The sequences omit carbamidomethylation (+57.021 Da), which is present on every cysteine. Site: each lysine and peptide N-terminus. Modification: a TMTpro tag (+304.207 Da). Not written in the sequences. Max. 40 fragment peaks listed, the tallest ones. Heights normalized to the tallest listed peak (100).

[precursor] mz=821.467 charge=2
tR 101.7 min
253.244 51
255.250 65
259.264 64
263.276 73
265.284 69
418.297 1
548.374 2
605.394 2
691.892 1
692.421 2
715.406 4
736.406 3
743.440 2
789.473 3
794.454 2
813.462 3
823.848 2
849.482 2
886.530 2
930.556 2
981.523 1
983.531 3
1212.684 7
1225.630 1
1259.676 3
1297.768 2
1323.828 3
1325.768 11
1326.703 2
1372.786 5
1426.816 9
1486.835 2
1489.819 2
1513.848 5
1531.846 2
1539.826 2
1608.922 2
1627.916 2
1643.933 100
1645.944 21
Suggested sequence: LCGTIMGGPK, highly likely, 90%
Modifications: only the fixed ones
Elemental formula: C59[13C]14H126N14[15N]4O19S2
Share of listed intensity explained: 2%
Cleavages seen: 5 of 9
Species: Cricetulus griseus
Stretches of unproven order: C2-T4, M6-G7, P9-K10
Peak assignments:
ion	m/z
b1	418.297
y2	548.374
y3	605.394
b4	736.406
b5	849.482

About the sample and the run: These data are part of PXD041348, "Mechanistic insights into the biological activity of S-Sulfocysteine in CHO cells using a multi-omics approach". Biological source: Cricetulus griseus. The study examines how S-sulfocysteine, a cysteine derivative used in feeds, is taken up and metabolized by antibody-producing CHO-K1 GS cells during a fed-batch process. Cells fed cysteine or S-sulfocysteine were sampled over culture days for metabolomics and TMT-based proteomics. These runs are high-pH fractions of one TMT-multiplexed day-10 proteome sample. Experimental condition: run type: fraction series; strain: CHO-K1 GS; material: cells; extract: tryptic peptides, high pH reversed-phase fraction; fraction: fraction 4. Digestion protease: trypsin. The peptides were measured on timsTOF Pro.